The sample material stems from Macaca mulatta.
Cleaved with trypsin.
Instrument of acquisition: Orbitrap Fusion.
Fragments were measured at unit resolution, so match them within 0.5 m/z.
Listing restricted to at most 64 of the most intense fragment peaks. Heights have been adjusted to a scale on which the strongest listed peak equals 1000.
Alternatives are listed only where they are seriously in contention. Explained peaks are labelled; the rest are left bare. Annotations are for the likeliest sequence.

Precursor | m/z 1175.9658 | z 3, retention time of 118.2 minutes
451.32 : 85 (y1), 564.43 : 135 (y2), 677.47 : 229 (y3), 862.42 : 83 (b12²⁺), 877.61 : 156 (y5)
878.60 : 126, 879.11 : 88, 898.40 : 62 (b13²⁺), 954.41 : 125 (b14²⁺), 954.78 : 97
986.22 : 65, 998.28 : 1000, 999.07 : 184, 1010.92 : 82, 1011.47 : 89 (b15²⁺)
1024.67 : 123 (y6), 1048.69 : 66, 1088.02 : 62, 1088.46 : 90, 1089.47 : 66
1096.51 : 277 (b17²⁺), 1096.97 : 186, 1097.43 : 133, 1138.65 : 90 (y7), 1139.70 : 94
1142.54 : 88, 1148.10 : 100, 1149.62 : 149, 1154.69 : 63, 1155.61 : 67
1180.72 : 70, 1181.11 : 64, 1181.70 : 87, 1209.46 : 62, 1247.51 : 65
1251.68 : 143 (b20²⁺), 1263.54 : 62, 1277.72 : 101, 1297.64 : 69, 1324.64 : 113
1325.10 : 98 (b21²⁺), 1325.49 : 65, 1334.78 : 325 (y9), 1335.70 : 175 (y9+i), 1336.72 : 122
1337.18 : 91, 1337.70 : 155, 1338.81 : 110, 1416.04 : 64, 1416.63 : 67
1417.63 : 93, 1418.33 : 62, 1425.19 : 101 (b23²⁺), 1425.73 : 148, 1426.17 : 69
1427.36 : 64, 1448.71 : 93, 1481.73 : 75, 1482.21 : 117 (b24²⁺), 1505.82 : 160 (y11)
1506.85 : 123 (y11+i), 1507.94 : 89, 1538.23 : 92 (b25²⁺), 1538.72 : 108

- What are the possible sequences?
  [TMTpro]-ENFLHM[Oxidation]SVQSDDALLGNPVNFTVILK[TMTpro] (prob. 99%)

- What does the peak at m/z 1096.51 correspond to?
  The identity of the m/z 1096.51 peak is b17²⁺: the first 17 residues (ENFLHMSVQSDDALLGN), charge 2+.

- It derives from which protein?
  Protein-glutamine gamma-glutamyltransferase 4 (TGM4, A0A5F8AHV0), residues 470 to 495; the same sequence is also encoded elsewhere (other genes: 1).

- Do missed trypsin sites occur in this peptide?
  The peptide contains none.